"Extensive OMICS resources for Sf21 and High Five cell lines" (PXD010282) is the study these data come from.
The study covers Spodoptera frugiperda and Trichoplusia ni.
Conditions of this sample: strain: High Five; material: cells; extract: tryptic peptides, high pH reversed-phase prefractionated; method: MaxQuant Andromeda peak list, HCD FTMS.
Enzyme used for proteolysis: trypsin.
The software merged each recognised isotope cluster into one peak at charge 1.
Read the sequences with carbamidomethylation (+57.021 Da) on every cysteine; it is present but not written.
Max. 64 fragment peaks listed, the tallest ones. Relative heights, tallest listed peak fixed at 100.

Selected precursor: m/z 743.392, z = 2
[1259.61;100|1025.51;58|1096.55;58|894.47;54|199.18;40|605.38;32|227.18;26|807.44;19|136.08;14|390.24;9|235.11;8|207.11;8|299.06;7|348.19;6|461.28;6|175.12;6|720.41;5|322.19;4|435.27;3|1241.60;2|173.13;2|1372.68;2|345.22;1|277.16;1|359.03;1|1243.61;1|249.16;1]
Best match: IIYAMSSDGLLFR (confidence 0.99)
Modified residues: none
Theoretical neutral mass: 1484.7697 Da
Intensity explained: 97%
Cleavages seen: 11 of 12
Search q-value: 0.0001
Observed mass: 1484.769 Da
Explained peaks: {"Imm-Y": 136.08, "y1": 175.12, "a2": 199.18, "internal YA-28": 207.11, "b2": 227.18, "internal YA": 235.11, "internal IY-28": 249.16, "internal IY": 277.16, "y2": 322.19, "internal IYA": 348.19, "b3": 390.24, "y3": 435.27, "b4": 461.28, "y5": 605.38, "y6": 720.41, "y7": 807.44, "y8": 894.47, "y9": 1025.51, "y10": 1096.55, "y11-18": 1241.60, "y11": 1259.61, "y12": 1372.68}